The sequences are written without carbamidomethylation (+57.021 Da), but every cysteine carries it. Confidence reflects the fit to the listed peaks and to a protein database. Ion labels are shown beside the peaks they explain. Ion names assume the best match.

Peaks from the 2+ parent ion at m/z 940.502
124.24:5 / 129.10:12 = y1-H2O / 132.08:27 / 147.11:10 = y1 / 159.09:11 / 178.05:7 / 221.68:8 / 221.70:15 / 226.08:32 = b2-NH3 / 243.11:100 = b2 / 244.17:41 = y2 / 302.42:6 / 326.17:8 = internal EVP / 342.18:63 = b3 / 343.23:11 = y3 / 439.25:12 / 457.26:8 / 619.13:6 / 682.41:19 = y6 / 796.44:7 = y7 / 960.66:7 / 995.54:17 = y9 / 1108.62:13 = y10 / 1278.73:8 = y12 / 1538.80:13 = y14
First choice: NQVMEGLLQANPIEVPK
Posterior probability: 99%
Molecular formula: C82H138N22O26S; Theoretical neutral mass: 1878.9873 Da; Matched intensity: 76%; Cleavages seen: 10 of 16; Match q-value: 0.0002

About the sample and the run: Digestion: trypsin. Analysis was carried out on Orbitrap Fusion. The software merged each recognised isotope cluster into one peak at charge 1.